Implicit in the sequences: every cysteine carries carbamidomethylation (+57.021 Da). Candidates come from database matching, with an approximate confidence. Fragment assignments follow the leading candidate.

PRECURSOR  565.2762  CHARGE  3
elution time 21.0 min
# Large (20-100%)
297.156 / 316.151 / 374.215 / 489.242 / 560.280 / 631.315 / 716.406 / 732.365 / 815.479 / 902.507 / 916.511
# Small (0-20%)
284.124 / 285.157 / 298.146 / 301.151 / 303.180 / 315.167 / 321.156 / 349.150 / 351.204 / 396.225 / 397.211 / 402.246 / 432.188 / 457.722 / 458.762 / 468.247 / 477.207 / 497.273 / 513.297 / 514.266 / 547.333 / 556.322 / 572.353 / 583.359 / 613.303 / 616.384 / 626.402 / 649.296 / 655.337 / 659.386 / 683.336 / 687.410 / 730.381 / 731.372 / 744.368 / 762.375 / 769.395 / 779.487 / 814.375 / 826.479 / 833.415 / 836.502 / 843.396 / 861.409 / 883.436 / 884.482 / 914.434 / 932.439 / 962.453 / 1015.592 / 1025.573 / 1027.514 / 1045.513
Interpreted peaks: 303.180 y(2) +QR; 374.215 y(3) +A; 489.242 y(4) +D; 560.280 y(5) +A; 631.315 y(6) +A; 732.365 y(7) +T; 861.409 y(8) +E; 932.439 y(9) +A; 1045.513 y(10) +L; 349.150 b(4); 477.207 b(5) +Q; 649.296 b(7) +TA; 762.375 b(8) +L; 833.415 b(9) +A; 962.453 b(10) +E; 613.303 y(6)-H2O; 843.396 y(8)-H2O; 914.434 y(9)-H2O; 457.722 y(9)-H2O²⁺; 1027.514 y(10)-H2O; 514.266 y(10)-H2O²⁺; 744.368 b(8)-H2O; 321.156 a(4); 301.151 int(QTA)
Candidate: GAGYQTALAETAADAQR, near certain
Modifications: none | Calculated monoisotopic mass: 1692.8067 Da | Precursor error: +0.0 ppm | Bond coverage: 11 of 16 | Protein: Adventurous-gliding motility protein Z (aglZ, Q1D823) | Measured neutral mass: 1692.807 Da
Probably mixed in: NLSVGSGLQVR, 2+, precursor 565.32. Ions: 315.167 b(3); 402.246 y(3); 572.353 y(5); 659.386 y(6); 716.406 y(7); 902.507 y(9); 1015.592 y(10)

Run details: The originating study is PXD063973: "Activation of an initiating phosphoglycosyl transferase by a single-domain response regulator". The sample was obtained from Myxococcus xanthus DK 1622. Sample conditions: strain: DK1622 background; material: cells. The protease here was trypsin. Peptides were fragmented with HCD and the spectra were recorded on Orbitrap Exploris 480.